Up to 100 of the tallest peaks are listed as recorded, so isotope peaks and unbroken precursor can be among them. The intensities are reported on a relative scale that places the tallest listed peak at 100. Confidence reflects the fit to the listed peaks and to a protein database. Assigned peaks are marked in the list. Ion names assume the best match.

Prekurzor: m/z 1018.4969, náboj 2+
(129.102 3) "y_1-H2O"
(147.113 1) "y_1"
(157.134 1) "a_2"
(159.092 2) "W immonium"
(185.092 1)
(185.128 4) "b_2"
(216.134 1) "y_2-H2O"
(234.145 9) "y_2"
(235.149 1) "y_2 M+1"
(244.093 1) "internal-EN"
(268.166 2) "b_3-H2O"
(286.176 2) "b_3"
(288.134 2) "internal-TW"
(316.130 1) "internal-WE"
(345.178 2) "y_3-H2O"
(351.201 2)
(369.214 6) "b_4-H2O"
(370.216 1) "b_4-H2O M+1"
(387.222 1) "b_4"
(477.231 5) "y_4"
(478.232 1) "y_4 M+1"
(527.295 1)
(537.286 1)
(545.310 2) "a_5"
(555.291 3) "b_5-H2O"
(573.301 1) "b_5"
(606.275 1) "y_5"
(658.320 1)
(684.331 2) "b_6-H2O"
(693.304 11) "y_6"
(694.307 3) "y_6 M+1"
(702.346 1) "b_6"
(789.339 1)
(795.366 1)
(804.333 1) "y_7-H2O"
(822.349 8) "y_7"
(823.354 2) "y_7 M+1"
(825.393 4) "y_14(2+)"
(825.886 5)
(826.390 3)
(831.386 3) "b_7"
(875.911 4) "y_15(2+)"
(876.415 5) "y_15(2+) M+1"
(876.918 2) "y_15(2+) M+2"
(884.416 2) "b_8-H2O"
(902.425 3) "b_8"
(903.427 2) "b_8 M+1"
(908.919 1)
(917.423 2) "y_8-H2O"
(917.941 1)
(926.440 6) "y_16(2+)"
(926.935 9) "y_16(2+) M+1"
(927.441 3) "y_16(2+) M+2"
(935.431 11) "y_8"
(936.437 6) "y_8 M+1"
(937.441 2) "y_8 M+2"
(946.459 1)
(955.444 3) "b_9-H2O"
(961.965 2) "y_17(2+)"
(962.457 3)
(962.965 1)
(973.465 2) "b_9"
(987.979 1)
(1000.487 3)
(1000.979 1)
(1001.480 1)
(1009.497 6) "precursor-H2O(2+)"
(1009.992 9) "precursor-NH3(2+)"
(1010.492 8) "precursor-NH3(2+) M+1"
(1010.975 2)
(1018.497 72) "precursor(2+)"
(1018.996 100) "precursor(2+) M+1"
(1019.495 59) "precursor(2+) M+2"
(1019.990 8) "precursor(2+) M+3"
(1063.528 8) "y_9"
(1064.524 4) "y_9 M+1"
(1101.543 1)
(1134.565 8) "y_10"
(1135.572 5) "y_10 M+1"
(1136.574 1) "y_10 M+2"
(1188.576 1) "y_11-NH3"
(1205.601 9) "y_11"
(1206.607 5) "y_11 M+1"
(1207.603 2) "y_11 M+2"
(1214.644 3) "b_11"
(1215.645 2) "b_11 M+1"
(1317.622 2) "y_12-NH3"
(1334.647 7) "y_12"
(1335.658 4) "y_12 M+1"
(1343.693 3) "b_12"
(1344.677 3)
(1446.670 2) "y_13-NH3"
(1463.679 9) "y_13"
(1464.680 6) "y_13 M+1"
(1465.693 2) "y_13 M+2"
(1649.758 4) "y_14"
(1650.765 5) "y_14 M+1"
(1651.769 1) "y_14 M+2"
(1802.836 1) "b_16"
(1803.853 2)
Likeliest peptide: LATTWEEAAKLESENESK
Chance of being right: 0.99
Modifications: none; Formula: C87H138N22O34; Calculated mass: 2034.9746 Da; Mass error: +2.3 ppm; Explained intensity: 93%; Backbone bonds with an ion: 16 of 17; Source protein: Solute carrier family 22 member 16 (SLC22A16, Q86VW1); Position in protein: 532-549; Taxon: Homo sapiens; Precursor neutral mass: 2034.979 Da

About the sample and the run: Species of origin: Homo sapiens. Protease used: trypsin. Ion dissociation was performed by HCD.